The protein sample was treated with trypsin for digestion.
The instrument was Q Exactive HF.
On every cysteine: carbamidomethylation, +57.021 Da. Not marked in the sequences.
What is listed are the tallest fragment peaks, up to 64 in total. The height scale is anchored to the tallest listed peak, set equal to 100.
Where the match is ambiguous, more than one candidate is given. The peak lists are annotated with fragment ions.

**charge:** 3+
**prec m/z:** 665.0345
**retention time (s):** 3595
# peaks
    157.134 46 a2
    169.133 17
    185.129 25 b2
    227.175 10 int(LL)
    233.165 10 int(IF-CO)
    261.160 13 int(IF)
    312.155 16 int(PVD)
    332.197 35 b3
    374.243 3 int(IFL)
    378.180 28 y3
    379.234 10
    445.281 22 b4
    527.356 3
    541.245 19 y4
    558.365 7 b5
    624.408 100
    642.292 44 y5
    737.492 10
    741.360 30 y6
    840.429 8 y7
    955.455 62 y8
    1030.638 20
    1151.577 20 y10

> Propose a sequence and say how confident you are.
AIFLLVANPVDVVTYCAK
Confidence: very strong
Lower-ranked matches: none